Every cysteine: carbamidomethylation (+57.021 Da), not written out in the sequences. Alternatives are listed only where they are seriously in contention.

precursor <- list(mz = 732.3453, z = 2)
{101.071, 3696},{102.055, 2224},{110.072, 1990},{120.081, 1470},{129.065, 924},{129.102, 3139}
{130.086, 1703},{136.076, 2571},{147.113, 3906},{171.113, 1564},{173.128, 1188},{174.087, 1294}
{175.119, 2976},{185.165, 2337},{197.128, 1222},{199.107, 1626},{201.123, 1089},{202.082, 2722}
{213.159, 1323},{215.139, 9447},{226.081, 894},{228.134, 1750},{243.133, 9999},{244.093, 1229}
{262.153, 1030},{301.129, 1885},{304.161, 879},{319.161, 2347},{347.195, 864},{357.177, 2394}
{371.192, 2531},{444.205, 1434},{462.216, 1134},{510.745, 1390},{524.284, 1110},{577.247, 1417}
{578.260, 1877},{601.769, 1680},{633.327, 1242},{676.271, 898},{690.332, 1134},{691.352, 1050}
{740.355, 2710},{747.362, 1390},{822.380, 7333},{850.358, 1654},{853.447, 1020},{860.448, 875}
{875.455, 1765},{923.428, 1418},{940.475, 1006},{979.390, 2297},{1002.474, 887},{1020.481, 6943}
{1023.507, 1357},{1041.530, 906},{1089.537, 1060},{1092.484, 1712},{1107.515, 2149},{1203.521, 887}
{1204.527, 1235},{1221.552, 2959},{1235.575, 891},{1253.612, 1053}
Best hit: IENSPTPFCVGDK, 99%
Molecular formula: C63H98N16O22S
Mass error: -0.1 ppm
Stretches of unproven order: I1-E2, P7-F8, C9-V10, G11-D12
Peak identities:
* 243.133 = b2
* 215.139 = a2
* 822.380 = y7
* 1020.481 = y9
* 147.113 = y1
* 129.102 = y1-18
* 1221.552 = y11
* 202.082 = NS internal
* 357.177 = b3
* 319.161 = y3
* 102.055 = Imm-E
* 1107.515 = y10
* 578.260 = y5
* 130.086 = y1-17
* 199.107 = PT internal
* 171.113 = PT-28 internal
* 120.081 = Imm-F
* 444.205 = b4
* 923.428 = y8
* 510.745 = y9(2+)
* 174.087 = NS-28 internal
* 1204.527 = y11-17
* 244.093 = EN internal
* 462.216 = y8(2+)
* 676.271 = PFCVGD internal
* 226.081 = EN-18 internal
* 1002.474 = y9-18

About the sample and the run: The sample material stems from Homo sapiens. The sample: material: cell line; strain: TYKNUCP. The digestion used trypsin. The spectra were recorded with HCD fragmentation.